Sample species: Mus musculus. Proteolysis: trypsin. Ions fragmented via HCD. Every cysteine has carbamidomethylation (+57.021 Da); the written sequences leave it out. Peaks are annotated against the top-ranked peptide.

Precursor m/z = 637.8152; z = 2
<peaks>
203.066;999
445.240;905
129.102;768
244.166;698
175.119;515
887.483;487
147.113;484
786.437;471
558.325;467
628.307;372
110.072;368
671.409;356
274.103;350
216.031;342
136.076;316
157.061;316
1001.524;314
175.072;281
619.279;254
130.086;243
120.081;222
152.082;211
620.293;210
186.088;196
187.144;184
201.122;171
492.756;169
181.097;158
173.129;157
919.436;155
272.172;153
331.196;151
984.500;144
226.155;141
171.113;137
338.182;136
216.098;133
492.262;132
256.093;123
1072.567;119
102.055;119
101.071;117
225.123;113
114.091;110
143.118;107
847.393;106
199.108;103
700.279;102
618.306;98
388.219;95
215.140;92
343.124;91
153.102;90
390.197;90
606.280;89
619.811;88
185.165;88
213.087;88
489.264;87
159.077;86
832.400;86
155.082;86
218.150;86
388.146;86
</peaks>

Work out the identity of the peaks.
y1: 147.11
y2: 244.17
y3: 331.20
y4: 388.22
y5: 445.24
y6: 558.33
y7: 671.41
y8: 786.44
y9: 887.48
y10: 1001.52
y11: 1072.57
b2: 203.07
b3: 274.10
b4: 388.15
y1-H2O: 129.10
y1-NH3: 130.09
y2-H2O: 226.16
y10-NH3: 984.50
y10-H2O++: 492.26
y10-NH3++: 492.76
b3-H2O: 256.09
b7-NH3: 700.28
a2: 175.07
IG-CO internal: 143.12
IG internal: 171.11
AN internal: 186.09
NT internal: 216.10

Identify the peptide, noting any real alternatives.
SDANTDLIGGSPK
Posterior probability: 99%
Alternative assignments: none in contention

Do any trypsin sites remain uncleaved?
Missed cleavages: none.

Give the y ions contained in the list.
y1, y2, y3, y4, y5, y6, y7, y8, y9, y10 and y11.